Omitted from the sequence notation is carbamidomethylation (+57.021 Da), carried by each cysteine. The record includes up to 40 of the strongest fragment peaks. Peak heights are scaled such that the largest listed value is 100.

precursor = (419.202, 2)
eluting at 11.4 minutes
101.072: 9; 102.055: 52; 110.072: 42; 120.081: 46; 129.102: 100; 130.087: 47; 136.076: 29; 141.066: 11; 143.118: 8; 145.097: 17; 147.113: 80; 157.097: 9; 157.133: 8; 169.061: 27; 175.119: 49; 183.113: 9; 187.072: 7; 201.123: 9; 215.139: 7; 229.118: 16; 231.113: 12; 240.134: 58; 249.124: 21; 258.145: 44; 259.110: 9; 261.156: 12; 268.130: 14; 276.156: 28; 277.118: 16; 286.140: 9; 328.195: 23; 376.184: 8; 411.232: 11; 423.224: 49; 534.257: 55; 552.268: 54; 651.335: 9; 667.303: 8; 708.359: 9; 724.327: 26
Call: EGVEFEK - very strong, 99%
Modified residues: none
Formula: C37H56N8O14
Calculated mass: 836.3916 Da
Share of listed intensity explained: 67%
Cleavages seen: 6 of 6
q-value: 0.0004
Taxon: Saccharomyces cerevisiae
Precursor neutral mass: 836.389 Da
Order taken from the database: none
Assignments: {"a1": 102.055, "immonium F": 120.081, "y1-H2O": 129.102, "y1-NH3": 130.087, "y1": 147.113, "internal GV": 157.097, "b2-H2O": 169.061, "b2": 187.072, "internal VE-CO": 201.123, "internal VE": 229.118, "internal EF-CO": 249.124, "a3": 258.145, "internal EF-H2O": 259.110, "b3-H2O": 268.130, "y2": 276.156, "internal EF": 277.118, "b3": 286.140, "y3": 423.224, "y4-H2O": 534.257, "y4": 552.268, "y5": 651.335, "y6": 708.359}

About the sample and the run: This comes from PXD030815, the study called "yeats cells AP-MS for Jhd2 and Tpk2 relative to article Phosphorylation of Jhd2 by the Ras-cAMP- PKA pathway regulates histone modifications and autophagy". The sample was sourced from Saccharomyces cerevisiae. Recorded for this sample: material: affinity-purified protein complexes from cell lysate; medium: YPD rich medium; time: grown to OD600 1.0; extract: anti-FLAG or IgG bead affinity purification, on-bead trypsin digest. enzyme=trypsin. Run on Q Exactive HF, fragmented with HCD.